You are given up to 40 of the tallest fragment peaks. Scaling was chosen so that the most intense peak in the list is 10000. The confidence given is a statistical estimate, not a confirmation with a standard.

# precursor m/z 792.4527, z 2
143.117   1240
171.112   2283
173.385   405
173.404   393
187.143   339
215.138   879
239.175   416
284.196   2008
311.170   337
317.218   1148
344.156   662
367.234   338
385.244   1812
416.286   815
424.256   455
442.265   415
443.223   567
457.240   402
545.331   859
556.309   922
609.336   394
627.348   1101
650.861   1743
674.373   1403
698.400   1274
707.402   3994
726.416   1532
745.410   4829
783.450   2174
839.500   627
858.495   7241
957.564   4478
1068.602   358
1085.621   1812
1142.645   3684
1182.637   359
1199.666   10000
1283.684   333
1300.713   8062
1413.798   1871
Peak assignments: 1199.666 = y(12), 1300.713 = y(13), 858.495 = y(8), 745.410 = y(7), 957.564 = y(9), 707.402 = y(14)²⁺, 1142.645 = y(11), 171.112 = b(2), 783.450 = precursor-H2O²⁺, 284.196 = b(3), 1413.798 = y(14), 385.244 = b(4), 1085.621 = y(10), 650.861 = y(13)²⁺, 726.416 = b(8), 674.373 = y(6), 698.400 = y(14)-H2O²⁺, 143.117 = a(2), 317.218 = y(3), 627.348 = b(7), 215.138 = internal LT, 545.331 = y(5), 416.286 = y(4), 344.156 = internal TGGQ, 839.500 = b(9), 424.256 = b(5)-H2O, 442.265 = b(5), 609.336 = b(7)-H2O, 1182.637 = y(12)-NH3, 1068.602 = y(10)-NH3, 187.143 = internal LT-CO, 367.234 = b(4)-H2O, 1283.684 = y(13)-NH3
What it could be:
* AVLTGGQVIAEEVGLK (confident, 99%)
PTMs: none
Elemental formula: C70H122N18O23
Calculated mass: 1582.8930 Da
Matched intensity: 95%
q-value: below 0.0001
Organism: Ferrimicrobium acidiphilum
Measured neutral mass: 1582.891 Da
Specificity: one end was not made by the enzyme

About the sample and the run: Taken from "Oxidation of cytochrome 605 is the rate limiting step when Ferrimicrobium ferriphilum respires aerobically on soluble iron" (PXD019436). Derived from Ferrimicrobium acidiphilum DSM 19497. Recorded for this sample: run type: fraction series; strain: DSM 19497; material: cells; fraction: basic reverse phase fraction 09. enzyme=trypsin. Fragmentation by HCD; spectra measured on Orbitrap Fusion.